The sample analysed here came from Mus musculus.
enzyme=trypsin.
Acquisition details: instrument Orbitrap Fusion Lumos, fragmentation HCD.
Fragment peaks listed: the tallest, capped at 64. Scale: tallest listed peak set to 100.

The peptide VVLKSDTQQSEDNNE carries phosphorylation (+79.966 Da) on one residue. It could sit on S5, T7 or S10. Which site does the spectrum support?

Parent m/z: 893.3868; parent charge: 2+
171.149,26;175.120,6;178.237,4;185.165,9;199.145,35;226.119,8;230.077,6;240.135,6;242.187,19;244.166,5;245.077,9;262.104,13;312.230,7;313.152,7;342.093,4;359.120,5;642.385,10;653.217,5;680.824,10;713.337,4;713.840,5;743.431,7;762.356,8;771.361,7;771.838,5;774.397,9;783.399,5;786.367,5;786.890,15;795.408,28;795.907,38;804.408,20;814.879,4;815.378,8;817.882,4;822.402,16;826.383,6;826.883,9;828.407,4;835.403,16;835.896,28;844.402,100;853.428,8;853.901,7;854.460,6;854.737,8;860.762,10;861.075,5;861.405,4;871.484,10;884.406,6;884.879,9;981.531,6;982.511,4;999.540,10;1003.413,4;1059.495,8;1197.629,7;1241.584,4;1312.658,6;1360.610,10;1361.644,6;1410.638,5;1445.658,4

A modification at S10 accounts for b7 at 743.431, b8 at 871.484 and b9 at 999.540, whereas one at T7 does not. Putting the modification on S10 matches b6 at 642.385, b8 at 871.484 and b9 at 999.540; putting it on S5 does not. The modified residue is S10: VVLKSDTQQS(ph)EDNNE.

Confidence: very strong, 99%
Peak assignments: 262.104 (y2), 199.145 (b2), 312.230 (b3), 642.385 (b6), 743.431 (b7), 871.484 (b8), 999.540 (b9), 1410.638 (b12), 245.077 (y2-17), 359.120 (y3-17), 854.460 (b8-17), 981.531 (b9-18), 982.511 (b9-17), 1197.629 (b11-98), 1312.658 (b12-98), 713.840 (b13-98^2), 171.149 (a2), 844.402 (prec-98^2), 884.879 (prec-17^2), 230.077 (internal DN), 242.187 (internal LK)